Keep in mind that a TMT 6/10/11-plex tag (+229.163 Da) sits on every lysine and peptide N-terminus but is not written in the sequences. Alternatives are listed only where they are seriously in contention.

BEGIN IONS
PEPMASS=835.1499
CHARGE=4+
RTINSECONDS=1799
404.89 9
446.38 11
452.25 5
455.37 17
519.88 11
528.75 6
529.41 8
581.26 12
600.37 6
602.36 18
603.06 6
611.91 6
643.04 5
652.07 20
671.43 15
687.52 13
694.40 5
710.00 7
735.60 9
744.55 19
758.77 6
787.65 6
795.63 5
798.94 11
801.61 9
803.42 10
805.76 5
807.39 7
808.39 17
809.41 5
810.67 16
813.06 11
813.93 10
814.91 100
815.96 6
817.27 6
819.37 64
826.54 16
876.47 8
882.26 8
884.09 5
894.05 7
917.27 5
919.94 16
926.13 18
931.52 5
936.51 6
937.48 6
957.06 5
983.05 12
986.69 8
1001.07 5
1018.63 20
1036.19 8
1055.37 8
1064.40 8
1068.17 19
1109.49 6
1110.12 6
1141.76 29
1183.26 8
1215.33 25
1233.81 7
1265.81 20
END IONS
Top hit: AVEAAHTFFVANPEHM(ox)EM(ox)QQNIENYR
Probability: 0.98
Other possibilities: none close
Error: +6.3 ppm | Explained intensity: 48% | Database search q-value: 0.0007
Annotated peaks: y18++ (1141.76); y19++ (1215.33); y16++ (1018.63); b20++ or y20++ (1265.81); b10++ (652.07); y17++ (1068.17); b12++ or y11++ (744.55); y14++ or b15++ (926.13); b9++ (602.36); b7++ (455.37); y6 or b6 (808.39); b22+++ (919.94); y19+++ (810.67); b5 (671.43); b11++ (687.52); y4 (581.26); y15++ (983.05); y12++ (813.06); b19+++ (801.61); b6++ or y6++ (404.89); y8 or b17++ (1064.40); b3 (529.41); y7 (936.51); b4 (600.37); b8++ (528.75); y5 (694.40); y3 (452.25)

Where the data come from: In terms of species, the sample is from Homo sapiens. The digestion used trypsin. Instrument = Orbitrap Fusion Lumos; fragmentation = CID. Fragments were measured at unit resolution, so match them within 0.5 m/z.